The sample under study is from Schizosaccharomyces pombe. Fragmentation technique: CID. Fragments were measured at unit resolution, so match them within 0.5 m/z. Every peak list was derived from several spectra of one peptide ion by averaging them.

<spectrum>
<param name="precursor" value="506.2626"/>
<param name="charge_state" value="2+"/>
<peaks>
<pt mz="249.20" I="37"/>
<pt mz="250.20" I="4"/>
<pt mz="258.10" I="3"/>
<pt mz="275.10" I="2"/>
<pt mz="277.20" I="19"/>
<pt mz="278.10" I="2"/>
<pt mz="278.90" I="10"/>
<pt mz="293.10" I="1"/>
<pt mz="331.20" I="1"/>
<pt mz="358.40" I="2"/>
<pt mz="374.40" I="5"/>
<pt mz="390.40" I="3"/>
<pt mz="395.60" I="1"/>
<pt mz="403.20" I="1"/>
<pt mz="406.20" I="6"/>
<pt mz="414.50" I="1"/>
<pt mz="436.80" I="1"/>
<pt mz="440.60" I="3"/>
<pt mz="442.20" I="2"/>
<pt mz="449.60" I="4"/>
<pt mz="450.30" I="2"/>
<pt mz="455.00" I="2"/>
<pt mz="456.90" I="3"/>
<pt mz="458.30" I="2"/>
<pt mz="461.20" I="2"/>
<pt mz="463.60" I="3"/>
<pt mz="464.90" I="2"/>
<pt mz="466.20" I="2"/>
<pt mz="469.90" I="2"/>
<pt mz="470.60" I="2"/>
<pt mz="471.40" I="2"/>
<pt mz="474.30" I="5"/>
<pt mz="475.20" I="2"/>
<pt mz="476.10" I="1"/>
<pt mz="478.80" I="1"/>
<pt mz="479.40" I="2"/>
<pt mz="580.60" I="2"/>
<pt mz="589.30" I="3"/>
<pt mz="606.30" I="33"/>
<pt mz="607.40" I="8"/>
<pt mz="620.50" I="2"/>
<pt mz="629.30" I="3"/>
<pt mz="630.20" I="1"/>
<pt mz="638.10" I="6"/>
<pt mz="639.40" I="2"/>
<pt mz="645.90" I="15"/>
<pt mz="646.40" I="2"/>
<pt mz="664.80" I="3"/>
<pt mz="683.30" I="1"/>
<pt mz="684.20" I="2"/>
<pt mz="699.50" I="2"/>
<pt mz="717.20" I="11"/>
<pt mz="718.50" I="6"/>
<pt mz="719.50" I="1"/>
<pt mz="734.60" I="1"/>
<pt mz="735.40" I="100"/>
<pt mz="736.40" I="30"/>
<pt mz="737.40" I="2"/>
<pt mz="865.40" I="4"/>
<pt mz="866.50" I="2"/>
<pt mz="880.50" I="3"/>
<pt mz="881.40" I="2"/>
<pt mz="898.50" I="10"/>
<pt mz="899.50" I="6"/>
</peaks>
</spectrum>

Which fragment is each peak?
a2 = 249.20, y2-NH3 = 258.10, b2 = 277.20, y3 = 374.40, b3 = 406.20, y5-NH3 = 589.30, y5 = 606.30, y5 iso1 = 607.40, y6 = 735.40, y6 iso1 = 736.40, b6 = 737.40, b7 = 865.40, b7 iso1 = 866.50, y7-H2O = 880.50, y7 = 898.50, y7 iso1 = 899.50

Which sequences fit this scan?
LYETMVQK
Reliability: 98%

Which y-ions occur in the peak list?
y3, y5, y6 and y7.

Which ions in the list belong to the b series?
b2, b3, b6 and b7.

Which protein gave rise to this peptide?
Saccharopine dehydrogenase [NAD(+), L-lysine-forming] (lys3, Q09694), residues 360 to 367.

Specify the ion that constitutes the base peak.
Identity of m/z 735.40: y6 - the last 6 residues (ETMVQK), charge 1+.